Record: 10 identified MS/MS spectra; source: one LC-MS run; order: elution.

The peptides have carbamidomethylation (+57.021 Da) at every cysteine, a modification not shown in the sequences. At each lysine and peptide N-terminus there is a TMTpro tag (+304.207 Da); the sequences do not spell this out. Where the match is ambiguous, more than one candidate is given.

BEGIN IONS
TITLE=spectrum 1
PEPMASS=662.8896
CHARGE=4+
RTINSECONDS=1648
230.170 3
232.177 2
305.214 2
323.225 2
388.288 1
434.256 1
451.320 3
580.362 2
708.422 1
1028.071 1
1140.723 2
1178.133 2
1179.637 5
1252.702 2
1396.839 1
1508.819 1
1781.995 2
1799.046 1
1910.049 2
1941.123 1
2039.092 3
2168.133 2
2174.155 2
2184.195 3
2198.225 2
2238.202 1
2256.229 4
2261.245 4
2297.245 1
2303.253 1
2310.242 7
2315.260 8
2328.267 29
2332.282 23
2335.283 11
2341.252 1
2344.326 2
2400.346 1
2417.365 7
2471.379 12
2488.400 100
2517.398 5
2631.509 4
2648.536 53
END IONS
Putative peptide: EQEKEQQKQEK
Confidence: 0.90
Alternative assignments: none found
Elemental formula: C90[13C]28H198N22[15N]8O36
Share of listed intensity explained: 22%
Stretches of unproven order: Q2-E5
Peak labels: tag ion at 305.214, b1 at 434.256, y1 at 451.320, y2 at 580.362, y3 at 708.422, y4 at 1140.723, b5 at 1252.702, y6 at 1396.839, b7 at 1508.819, b8 at 1941.123, b10 at 2198.225, prec at 2648.536

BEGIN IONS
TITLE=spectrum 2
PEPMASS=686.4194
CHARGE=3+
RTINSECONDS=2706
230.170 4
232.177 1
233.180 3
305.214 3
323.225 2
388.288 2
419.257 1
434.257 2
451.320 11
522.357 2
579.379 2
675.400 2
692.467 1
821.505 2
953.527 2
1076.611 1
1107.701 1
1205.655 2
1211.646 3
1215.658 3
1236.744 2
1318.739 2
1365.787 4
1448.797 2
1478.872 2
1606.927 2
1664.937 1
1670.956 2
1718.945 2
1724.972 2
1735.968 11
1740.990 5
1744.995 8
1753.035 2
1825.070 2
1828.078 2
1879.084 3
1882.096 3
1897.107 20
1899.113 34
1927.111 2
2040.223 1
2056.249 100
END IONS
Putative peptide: ELQKEEIQK
Confidence: 0.90
Alternative assignments: none found
Elemental formula: C73[13C]21H160N16[15N]6O27
Share of listed intensity explained: 14%
Stretches of unproven order: L2-Q3
Peak labels: tag ion at 305.214, b1 at 434.257, y1 at 451.320, y2 at 579.379, b3 at 675.400, y3 at 692.467, y4 at 821.505, b4 at 1107.701, b5 at 1236.744, b6 at 1365.787, b7 at 1478.872, b8 at 1606.927

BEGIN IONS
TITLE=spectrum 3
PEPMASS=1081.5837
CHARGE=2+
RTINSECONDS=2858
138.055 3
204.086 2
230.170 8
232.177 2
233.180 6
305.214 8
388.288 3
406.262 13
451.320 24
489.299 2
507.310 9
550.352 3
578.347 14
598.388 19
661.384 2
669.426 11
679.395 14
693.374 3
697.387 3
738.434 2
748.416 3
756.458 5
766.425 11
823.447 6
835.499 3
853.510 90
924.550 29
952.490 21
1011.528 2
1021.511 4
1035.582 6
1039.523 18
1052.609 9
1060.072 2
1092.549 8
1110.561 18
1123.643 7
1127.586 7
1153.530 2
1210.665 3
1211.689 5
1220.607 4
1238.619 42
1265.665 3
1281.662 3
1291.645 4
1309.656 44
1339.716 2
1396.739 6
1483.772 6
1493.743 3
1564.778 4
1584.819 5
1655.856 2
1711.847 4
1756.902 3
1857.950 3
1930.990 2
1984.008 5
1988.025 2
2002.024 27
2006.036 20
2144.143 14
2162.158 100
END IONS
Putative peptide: TTATSGESAQAPSAFK
Confidence: 0.99
Alternative assignments: none found
Elemental formula: C81[13C]14H154N20[15N]4O32
Share of listed intensity explained: 83%
Stretches of unproven order: none
Peak labels: tag ion at 305.214, b1 at 406.262, y1 at 451.320, b2-H2O at 489.299, b2 at 507.310, a3 at 550.352, b3 at 578.347, y2 at 598.388, b4-H2O at 661.384, y3 at 669.426, b4 at 679.395, a5 at 738.434, b5-H2O at 748.416, y4 at 756.458, b5 at 766.425, b6 at 823.447, y5-H2O at 835.499, y5 at 853.510, y6 at 924.550, b7 at 952.490, a8 at 1011.528, b8-H2O at 1021.511, y7-NH3 at 1035.582, b8 at 1039.523, y7 at 1052.609, b9-H2O at 1092.549, b9 at 1110.561, y8 at 1123.643, y9 at 1210.665, b10-H2O at 1220.607, b10 at 1238.619, a11 at 1281.662, b11-H2O at 1291.645, b11 at 1309.656, y10 at 1339.716, y11 at 1396.739, y12 at 1483.772, b13 at 1493.743, b14 at 1564.778, y13 at 1584.819, y14 at 1655.856, b15 at 1711.847, y15 at 1756.902, prec at 2162.158

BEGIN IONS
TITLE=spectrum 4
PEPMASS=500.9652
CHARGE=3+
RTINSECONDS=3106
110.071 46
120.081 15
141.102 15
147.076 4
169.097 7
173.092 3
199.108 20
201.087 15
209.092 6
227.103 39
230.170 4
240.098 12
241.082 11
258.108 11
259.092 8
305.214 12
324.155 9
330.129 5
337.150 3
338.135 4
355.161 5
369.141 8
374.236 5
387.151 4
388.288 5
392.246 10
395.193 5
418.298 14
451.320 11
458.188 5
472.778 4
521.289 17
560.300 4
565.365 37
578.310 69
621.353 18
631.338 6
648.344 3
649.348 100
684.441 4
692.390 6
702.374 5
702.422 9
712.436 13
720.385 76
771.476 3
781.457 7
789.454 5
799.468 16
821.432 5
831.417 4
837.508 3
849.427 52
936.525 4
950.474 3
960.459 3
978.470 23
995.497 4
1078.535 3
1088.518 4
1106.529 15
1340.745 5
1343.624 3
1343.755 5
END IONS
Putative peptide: LFFSHNK
Confidence: 0.99
Alternative assignments: none found
Elemental formula: C59[13C]14H111N13[15N]4O16
Share of listed intensity explained: 23%
Stretches of unproven order: none
Peak labels: imm H at 110.071, imm F at 120.081, tag ion at 305.214, b1 at 418.298, y1 at 451.320, b2 at 565.365, a3 at 684.441, y3 at 702.422, b3 at 712.436, a4 at 771.476, b4-H2O at 781.457, y4 at 789.454, b4 at 799.468, b5 at 936.525

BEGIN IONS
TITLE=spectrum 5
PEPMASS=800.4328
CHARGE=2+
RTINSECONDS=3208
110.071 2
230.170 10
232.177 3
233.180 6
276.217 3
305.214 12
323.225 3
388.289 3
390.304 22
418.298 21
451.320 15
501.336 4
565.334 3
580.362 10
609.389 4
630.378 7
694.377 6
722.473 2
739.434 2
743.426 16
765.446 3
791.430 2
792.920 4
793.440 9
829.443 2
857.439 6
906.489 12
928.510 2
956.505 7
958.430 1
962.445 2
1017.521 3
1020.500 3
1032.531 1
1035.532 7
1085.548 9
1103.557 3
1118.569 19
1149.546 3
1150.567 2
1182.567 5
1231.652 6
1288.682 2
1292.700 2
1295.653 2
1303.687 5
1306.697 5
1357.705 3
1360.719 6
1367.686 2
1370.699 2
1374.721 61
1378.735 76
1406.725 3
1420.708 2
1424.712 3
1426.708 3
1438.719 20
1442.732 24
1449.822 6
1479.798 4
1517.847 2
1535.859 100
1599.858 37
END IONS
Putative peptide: IM(ox)EYYEK
Confidence: 0.99
Alternative assignments: none found
Elemental formula: C61[13C]14H116N10[15N]4O21S
Share of listed intensity explained: 38%
Stretches of unproven order: none
Peak labels: tag ion at 305.214, a1 at 390.304, b1 at 418.298, y1 at 451.320, b2-CH4SO at 501.336, b2 at 565.334, y2 at 580.362, b3-CH4SO at 630.378, b3 at 694.377, y3 at 743.426, prec-H2O²⁺ at 791.430, b4-CH4SO at 793.440, a4 at 829.443, b4 at 857.439, y4 at 906.489, b5-CH4SO at 956.505, y5-H2O at 1017.521, b5 at 1020.500, y5 at 1035.532, b6-CH4SO at 1085.548, y6-CH4SO at 1118.569, b6 at 1149.546, y6 at 1182.567, prec at 1599.858

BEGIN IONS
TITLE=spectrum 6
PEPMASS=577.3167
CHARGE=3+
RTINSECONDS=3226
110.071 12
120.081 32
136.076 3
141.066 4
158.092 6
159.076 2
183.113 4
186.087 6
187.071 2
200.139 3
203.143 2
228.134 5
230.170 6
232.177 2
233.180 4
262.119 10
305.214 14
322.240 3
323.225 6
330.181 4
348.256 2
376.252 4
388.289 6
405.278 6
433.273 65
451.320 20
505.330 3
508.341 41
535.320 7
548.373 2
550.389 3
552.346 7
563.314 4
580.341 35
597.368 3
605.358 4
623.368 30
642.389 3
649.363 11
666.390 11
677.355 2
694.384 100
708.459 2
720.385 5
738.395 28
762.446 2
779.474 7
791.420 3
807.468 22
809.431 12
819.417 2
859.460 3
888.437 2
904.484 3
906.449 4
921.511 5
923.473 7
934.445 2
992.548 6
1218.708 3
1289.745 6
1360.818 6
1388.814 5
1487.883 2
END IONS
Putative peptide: QFNINADDGK
Confidence: 0.99
Alternative assignments: none found
Elemental formula: C63[13C]14H122N16[15N]4O24
Share of listed intensity explained: 80%
Stretches of unproven order: none
Peak labels: imm F at 120.081, NA-CO internal at 158.092, AD-CO internal at 159.076, NA internal at 186.087, AD internal at 187.071, NI-CO internal at 200.139, NI internal at 228.134, FN internal at 262.119, tag ion at 305.214, a1 at 405.278, b1 at 433.273, y1 at 451.320, y2 at 508.341, a2 at 552.346, b2-NH3 at 563.314, b2 at 580.341, y3-H2O at 605.358, y3 at 623.368, a3 at 666.390, b3-NH3 at 677.355, b3 at 694.384, y4-H2O at 720.385, y4 at 738.395, a4 at 779.474, y5-H2O at 791.420, b4 at 807.468, y5 at 809.431, b5-NH3 at 904.484, y6-NH3 at 906.449, b5 at 921.511, y6 at 923.473, b6 at 992.548

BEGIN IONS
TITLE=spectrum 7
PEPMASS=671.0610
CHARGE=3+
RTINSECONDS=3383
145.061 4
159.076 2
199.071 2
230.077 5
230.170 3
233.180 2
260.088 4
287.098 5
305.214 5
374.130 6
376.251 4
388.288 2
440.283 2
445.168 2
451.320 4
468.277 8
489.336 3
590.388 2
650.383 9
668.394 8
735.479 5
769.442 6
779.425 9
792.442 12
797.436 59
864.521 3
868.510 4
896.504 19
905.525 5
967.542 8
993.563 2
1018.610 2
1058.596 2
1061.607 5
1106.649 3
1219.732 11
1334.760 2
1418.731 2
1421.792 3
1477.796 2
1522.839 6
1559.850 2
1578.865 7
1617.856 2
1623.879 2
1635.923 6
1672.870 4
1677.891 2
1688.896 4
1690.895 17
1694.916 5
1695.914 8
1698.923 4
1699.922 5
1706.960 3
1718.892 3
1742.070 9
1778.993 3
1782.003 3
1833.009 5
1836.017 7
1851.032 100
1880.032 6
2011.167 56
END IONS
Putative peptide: ALTSDILEEQRK
Confidence: 0.90
Alternative assignments: none found
Elemental formula: C75[13C]14H153N19[15N]4O28
Share of listed intensity explained: 26%
Stretches of unproven order: Q10-R11
Peak labels: tag ion at 305.214, b1 at 376.251, y1 at 451.320, b2 at 489.336, b3 at 590.388, y3 at 735.479, b5 at 792.442, y4 at 864.521, b6 at 905.525, y5 at 993.563, b7 at 1018.610, y6 at 1106.649, y7 at 1219.732, y8 at 1334.760, y9 at 1421.792, y10 at 1522.839, y11 at 1635.923, prec at 2011.167

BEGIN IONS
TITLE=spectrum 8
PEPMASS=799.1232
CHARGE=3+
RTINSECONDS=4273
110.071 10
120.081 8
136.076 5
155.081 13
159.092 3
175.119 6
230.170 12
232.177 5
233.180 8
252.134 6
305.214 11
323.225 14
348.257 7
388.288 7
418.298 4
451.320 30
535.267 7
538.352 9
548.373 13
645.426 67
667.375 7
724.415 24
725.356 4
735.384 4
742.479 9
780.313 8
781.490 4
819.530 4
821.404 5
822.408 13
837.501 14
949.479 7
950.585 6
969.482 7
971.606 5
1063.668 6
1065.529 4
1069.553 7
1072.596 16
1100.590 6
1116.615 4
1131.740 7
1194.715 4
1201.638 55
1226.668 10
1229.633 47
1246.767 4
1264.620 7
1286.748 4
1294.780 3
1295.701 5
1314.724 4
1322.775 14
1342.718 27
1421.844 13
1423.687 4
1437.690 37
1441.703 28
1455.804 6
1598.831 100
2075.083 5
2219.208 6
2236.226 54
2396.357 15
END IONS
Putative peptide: DDISVDSLDFTKK
Confidence: 0.90
Alternative assignments: none found
Elemental formula: C88[13C]21H178N18[15N]6O34
Share of listed intensity explained: 10%
Stretches of unproven order: D1-D2, I3-S4, V5-D6, S7-L8, F10-K12
Peak labels: imm F at 120.081, tag ion at 305.214, y1 at 451.320, b2 at 535.267, b4 at 735.384, b6 at 949.479, y4 at 1131.740, y5 at 1246.767, b9 at 1264.620

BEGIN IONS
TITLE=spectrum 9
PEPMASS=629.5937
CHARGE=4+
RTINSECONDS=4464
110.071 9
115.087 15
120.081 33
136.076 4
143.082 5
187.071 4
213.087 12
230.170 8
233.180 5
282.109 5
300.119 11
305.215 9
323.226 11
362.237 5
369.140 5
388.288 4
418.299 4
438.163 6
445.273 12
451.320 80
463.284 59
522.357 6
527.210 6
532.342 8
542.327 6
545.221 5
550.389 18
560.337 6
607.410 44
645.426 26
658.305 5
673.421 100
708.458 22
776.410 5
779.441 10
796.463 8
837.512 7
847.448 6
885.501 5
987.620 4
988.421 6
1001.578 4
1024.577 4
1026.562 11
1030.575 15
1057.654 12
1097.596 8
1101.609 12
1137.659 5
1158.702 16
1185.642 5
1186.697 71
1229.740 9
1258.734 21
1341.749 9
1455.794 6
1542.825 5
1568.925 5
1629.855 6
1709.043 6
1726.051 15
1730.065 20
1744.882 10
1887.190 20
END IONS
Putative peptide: GTPIPDSSSALGSGEFTGVK
Confidence: 0.99
Alternative assignments: none found
Elemental formula: C98[13C]14H181N23[15N]4O37
Share of listed intensity explained: 53%
Stretches of unproven order: P5-D6, S7-L11, G12-F16
Peak labels: imm F at 120.081, GE internal at 187.071, PD internal at 213.087, PDS-H2O internal at 282.109, PDS internal at 300.119, tag ion at 305.215, b1 at 362.237, b2-H2O at 445.273, y1 at 451.320, b2 at 463.284, a3 at 532.342, b3-H2O at 542.327, PDSSSA internal at 545.221, y2 at 550.389, b3 at 560.337, y3 at 607.410, a4 at 645.426, b4 at 673.421, y4 at 708.458, y5-H2O at 837.512, b6 at 885.501, y9 at 1185.642

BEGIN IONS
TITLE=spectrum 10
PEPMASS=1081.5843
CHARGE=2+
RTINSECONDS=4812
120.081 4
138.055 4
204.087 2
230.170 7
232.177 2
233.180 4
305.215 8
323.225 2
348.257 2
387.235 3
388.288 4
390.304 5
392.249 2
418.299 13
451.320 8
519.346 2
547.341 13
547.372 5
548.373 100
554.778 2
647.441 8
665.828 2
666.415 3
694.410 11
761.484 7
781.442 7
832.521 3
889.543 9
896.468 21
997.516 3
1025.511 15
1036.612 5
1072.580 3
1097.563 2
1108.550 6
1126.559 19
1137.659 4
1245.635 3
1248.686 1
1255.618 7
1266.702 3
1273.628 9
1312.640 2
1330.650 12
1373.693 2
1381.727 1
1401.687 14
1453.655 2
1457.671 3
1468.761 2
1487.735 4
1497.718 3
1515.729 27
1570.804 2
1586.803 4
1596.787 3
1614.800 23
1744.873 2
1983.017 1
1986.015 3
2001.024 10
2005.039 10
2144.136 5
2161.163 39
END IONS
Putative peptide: LEFSDETFGANVPK
Confidence: 0.99
Alternative assignments: none found
Elemental formula: C86[13C]14H154N18[15N]4O30
Share of listed intensity explained: 78%
Stretches of unproven order: none
Peak labels: imm F at 120.081, tag ion at 305.215, a1 at 390.304, b1 at 418.299, y1 at 451.320, a2 at 519.346, b2 at 547.341, y2 at 548.373, y3 at 647.441, a3 at 666.415, b3 at 694.410, y4 at 761.484, b4 at 781.442, y5 at 832.521, y6 at 889.543, b5 at 896.468, a6 at 997.516, b6 at 1025.511, y7 at 1036.612, prec-H2O²⁺ at 1072.580, b7-H2O at 1108.550, b7 at 1126.559, y8 at 1137.659, a8 at 1245.635, y9-H2O at 1248.686, b8-H2O at 1255.618, y9 at 1266.702, b8 at 1273.628, b9-H2O at 1312.640, b9 at 1330.650, a10 at 1373.693, y10 at 1381.727, b10 at 1401.687, y11 at 1468.761, a11 at 1487.735, b11-H2O at 1497.718, b11 at 1515.729, a12 at 1586.803, b12-H2O at 1596.787, b12 at 1614.800, y13 at 1744.873

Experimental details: Species of origin: Rattus norvegicus. Recorded for this sample: material: hippocampus; time: aged (70 weeks old at start); tmt mix: ethanol gavage and water gavage rats; fraction: 1. The digestion used trypsin. The instrument in this experiment was Q Exactive HF.